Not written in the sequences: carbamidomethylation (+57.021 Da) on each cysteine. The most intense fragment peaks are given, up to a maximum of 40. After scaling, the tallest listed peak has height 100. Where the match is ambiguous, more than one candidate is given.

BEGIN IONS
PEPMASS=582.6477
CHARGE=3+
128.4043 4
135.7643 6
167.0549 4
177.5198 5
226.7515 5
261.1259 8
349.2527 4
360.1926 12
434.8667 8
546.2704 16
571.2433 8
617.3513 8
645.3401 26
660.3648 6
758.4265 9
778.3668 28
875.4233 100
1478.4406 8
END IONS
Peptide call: M[Oxidation]LVWVILPPNFDASK
Certainty: 99%
Modifications: oxidation on M1; Molecular formula: C83H128N18O21S; Share of listed intensity explained: 75%; Bonds covered: 7 of 14; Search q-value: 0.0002; Precursor neutral mass: 1744.921 Da
Matched peaks: 261.13 b2, 360.19 b3, 546.27 b4, 645.34 b5, 758.43 b6, 778.37 y7, 875.42 y8

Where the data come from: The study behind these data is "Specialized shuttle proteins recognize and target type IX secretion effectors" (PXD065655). The sample analysed here came from Flavobacterium johnsoniae. Sample details: strain: CJ1827 (streptomycin-resistant derivative of ATCC 17061); material: cell lysate; medium: Casitone Yeast Extract (CYE); extract: anti-GFP co-immunoprecipitation after DSSO cross-linking. The digesting enzyme was trypsin. Instrument of acquisition: Q Exactive Plus. The software merged each recognised isotope cluster into one peak at charge 1.